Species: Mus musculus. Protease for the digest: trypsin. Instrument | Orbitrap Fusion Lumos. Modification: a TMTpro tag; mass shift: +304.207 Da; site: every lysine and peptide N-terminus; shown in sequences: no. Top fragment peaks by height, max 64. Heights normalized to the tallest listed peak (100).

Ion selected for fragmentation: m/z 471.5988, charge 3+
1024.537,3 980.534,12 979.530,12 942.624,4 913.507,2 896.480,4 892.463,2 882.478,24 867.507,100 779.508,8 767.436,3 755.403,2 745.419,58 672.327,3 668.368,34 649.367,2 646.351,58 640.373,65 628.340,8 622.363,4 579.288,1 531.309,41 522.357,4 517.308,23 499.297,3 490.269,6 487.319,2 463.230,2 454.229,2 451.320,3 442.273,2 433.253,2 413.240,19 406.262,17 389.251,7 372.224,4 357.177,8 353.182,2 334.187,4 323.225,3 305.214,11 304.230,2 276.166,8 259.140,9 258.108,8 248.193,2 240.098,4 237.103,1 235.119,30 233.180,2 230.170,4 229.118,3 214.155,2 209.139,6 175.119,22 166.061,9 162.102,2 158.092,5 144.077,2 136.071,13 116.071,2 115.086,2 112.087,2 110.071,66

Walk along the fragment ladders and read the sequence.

The precursor is at m/z 471.5988, its charge is 3+, and its neutral mass is 1411.775 Da.

y-ion series, C-terminus onward, starting at 19.018 (water plus a proton):
y1 175.119: +156.101 = R
y2 276.166: +101.047 = T
y3 389.251: +113.085 = L/I
y4 517.308: +128.057 = Q
y5 646.351: +129.043 = E
y6 745.419: +99.068 = V
y7 882.478: +137.059 = H
y8 979.530: +97.052 = P
MH+ minus the last y ion: 433.25 = E with the terminal +304.21

The b ions, taken from the N-terminus, build up from a proton (1.007):
b2 531.309: +530.302 = possibly E + P, after taking off the terminal +304.21 (order not shown)
b3 668.368: +137.059 = H
b4 767.436: +99.068 = V
b5 896.480: +129.044 = E
b6 1024.537: +128.057 = Q
MH+ - H2O - last b ion: 370.23 = a gap, left open

The matched peptide reads EPHVEQITR and has a calculated mass of 1411.774 Da. These steps cannot tell L from I.

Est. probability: 0.99
Marked peaks: y1 at 175.119 | y2 at 276.166 | y3 at 389.251 | y4 at 517.308 | y5 at 646.351 | y6 at 745.419 | y7 at 882.478 | y8 at 979.530 | y8^2 at 490.269 | b2 at 531.309 | b3 at 668.368 | b4 at 767.436 | b5 at 896.480 | b6 at 1024.537 | y1-NH3 at 158.092 | y2-NH3 at 259.140 | y3-NH3 at 372.224 | y4-H2O at 499.297 | y5-H2O at 628.340 | a1 at 406.262 | a3 at 640.373 | int VE at 229.118 | int PH at 235.119 | int EQ-H2O at 240.098 | int EQ at 258.108 | int PHV at 334.187 | int VEQ at 357.177 | int PHVE at 463.230 | Imm-H at 110.071 | Imm-R-NH3 at 112.087 | tag ion at 305.214 | y8 isotope at 980.534